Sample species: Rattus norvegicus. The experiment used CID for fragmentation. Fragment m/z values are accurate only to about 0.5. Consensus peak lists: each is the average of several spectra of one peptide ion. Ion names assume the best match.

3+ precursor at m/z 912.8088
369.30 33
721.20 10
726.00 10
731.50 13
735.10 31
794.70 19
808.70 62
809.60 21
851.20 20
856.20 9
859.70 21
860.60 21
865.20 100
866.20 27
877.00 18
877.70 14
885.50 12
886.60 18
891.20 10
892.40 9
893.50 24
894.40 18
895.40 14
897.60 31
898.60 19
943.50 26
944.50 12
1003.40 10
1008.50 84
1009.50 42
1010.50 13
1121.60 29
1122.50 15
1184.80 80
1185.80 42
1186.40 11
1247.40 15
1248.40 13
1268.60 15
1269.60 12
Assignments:
369.30	y3
1008.50	y9
1121.60	y10
1268.60	y11
897.60	y15++
1003.40	y17++
1247.40	y22++
731.50	b7
943.50	b9
735.10	b13++
808.70	b14++
865.20	b15++
893.50	y8-H2O
726.00	b13-H2O++
856.20	b15-H2O++
1184.80	b21++ or b11
944.50	b9 M+1
1009.50	y9 M+1
1122.50	y10 M+1
1269.60	y11 M+1
Candidate: SRPGVPHPDIQFHFLPSQVIDHGR
Match confidence: very likely
Monoisotopic mass: 2735.4045 Da
Share of listed intensity explained: 65%
Bond coverage: 7 of 23
Species: Rattus norvegicus
Residues whose order the peaks leave open: S1-R2, P3-H7, P8-D9, I10-H13, P16-D21, H22-R24